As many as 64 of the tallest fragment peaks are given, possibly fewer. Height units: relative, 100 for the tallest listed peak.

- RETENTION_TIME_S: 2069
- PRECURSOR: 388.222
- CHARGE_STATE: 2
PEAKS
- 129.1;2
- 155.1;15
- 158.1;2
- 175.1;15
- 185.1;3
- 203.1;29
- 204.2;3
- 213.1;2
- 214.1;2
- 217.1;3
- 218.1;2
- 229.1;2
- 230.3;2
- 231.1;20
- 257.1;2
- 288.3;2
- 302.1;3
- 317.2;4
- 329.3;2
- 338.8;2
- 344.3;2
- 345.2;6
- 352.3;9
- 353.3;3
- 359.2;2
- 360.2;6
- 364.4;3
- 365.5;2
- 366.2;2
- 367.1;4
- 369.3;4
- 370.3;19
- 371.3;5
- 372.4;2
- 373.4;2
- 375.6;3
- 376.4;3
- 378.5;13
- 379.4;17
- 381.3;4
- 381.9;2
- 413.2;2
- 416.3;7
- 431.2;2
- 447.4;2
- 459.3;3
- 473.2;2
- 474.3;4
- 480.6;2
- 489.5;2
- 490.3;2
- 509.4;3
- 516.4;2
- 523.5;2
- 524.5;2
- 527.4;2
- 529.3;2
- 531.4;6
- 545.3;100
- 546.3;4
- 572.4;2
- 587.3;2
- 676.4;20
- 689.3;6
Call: VMEVLGK (0.99)
PTMs: none
Elemental formula: C34H62N8O10S
Monoisotopic mass: 774.4310 Da
Intensity explained: 54%
Backbone bonds with an ion: 5 of 6
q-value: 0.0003
Source protein: Glutamate--tRNA ligase (gltX, Q18CD6)
Taxon: Clostridioides difficile
Annotation:
m/z 129.1: y1-H2O
m/z 203.1: a2
m/z 204.2: y2
m/z 213.1: b2-H2O
m/z 231.1: b2
m/z 317.2: y3
m/z 360.2: b3
m/z 379.4: precursor-H2O++
m/z 416.3: y4
m/z 459.3: b4
m/z 527.4: y5-H2O
m/z 545.3: y5
m/z 546.3: y5 isotope
m/z 572.4: b5
m/z 676.4: y6

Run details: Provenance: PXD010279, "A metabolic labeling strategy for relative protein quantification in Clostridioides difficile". organism=Clostridioides difficile 630. Cytosolic protein from sonicated cells, 14N sample mixed 1:1 with 15N heavy standard, SDS-PAGE with 10 gel slices, in-gel trypsin digestion, iRT peptides; nanoLC C18 80 min gradient, LTQ Orbitrap Velos Pro, top-20 DDA. Digest: trypsin. The spectra come from LTQ Orbitrap Velos, and fragmentation was by CID. Expect fragment mass errors of up to 0.5 m/z.